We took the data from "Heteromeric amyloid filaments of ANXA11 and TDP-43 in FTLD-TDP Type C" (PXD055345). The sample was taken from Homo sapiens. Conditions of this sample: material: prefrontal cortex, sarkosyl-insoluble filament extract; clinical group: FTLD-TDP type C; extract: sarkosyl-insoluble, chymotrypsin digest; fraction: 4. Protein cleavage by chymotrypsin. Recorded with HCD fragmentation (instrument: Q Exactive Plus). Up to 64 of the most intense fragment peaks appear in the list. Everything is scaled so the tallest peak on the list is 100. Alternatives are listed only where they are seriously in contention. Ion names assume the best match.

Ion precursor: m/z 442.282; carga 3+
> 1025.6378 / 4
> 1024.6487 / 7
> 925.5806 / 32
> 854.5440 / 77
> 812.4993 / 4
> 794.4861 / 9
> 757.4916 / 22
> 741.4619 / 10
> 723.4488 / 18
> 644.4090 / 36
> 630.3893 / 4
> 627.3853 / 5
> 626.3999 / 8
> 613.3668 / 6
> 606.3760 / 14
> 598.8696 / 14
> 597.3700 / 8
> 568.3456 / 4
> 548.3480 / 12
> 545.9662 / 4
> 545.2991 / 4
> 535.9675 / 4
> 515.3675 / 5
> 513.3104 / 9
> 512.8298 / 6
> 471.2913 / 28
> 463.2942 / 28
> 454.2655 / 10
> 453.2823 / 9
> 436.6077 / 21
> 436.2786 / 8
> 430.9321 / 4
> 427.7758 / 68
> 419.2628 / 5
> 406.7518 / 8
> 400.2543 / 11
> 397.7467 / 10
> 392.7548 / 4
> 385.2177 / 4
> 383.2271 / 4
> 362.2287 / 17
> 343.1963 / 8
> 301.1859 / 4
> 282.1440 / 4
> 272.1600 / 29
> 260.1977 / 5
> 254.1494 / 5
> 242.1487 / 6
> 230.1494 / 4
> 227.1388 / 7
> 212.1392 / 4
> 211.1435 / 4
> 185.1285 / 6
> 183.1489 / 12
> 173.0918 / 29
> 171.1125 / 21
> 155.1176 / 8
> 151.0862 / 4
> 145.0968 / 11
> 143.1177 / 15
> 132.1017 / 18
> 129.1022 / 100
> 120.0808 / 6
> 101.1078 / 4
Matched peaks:
| m/z | ion |
|---|---|
| 132.1017 | y1 |
| 260.1977 | y2 |
| 515.3675 | y4 |
| 644.4090 | y5 |
| 757.4916 | y6 |
| 854.5440 | y7 |
| 427.7758 | y7++ |
| 925.5806 | y8 |
| 463.2942 | y8++ |
| 1024.6487 | y9 |
| 512.8298 | y9++ |
| 548.3480 | y10++ |
| 598.8696 | y11++ |
| 230.1494 | b2 |
| 301.1859 | b3 |
| 400.2543 | b4 |
| 471.2913 | b5 |
| 568.3456 | b6 |
| 597.3700 | b11++ |
| 626.3999 | y5-H2O |
| 627.3853 | y5-NH3 |
| 419.2628 | y7-NH3++ |
| 212.1392 | b2-H2O |
| 383.2271 | b4-NH3 |
| 453.2823 | b5-H2O |
| 454.2655 | b5-NH3 |
| 101.1078 | a1 |
| 436.2786 | parent-H2O+++ |
| 436.6077 | parent-NH3+++ |
| 143.1177 | internal-AV-CO |
| 145.0968 | internal-TA-CO |
| 171.1125 | internal-AV |
| 173.0918 | internal-TA |
| 183.1489 | internal-PI-CO |
| 211.1435 | internal-PI |
| 242.1487 | internal-AVA |
| 254.1494 | internal-TAV-H2O |
| 272.1600 | internal-TAV |
| 343.1963 | internal-TAVA |
| 385.2177 | internal-ERV |
| 513.3104 | internal-ERVK |
| 723.4488 | internal-PIERVK |
Putative IDs:
1. KTAVAPIERVKL	near certain, 99%
Chemical formula: C60H109N17O16
Calculated mass: 1323.8238 Da
Bonds covered: 10 of 11
Order not fixed by the main ion series: R9-V10